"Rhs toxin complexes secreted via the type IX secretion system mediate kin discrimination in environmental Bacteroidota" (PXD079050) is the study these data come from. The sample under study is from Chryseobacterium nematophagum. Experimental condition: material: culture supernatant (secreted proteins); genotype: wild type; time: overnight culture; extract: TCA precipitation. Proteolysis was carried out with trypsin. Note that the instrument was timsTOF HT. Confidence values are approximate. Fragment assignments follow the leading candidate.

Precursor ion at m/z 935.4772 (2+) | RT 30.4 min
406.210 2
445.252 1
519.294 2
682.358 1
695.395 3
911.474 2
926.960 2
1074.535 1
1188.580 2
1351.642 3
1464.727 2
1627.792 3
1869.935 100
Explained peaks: 445.252 [y4]; 695.395 [y6]; 911.474 [y8]; 1074.535 [y9]; 1188.580 [y10]; 1351.642 [y11]; 1464.727 [y12]; 1627.792 [y13]; 406.210 [b3]; 519.294 [b4]; 682.358 [b5]; 926.960 [prec-NH3^2+]; 1869.935 [prec]
Suggested sequence: NKYIYNYTDHLGNVR
Chance of being right: 99%
PTMs: none
Calculated mass: 1868.9169 Da
Intensity explained: 100%
Bonds covered: 8 of 14
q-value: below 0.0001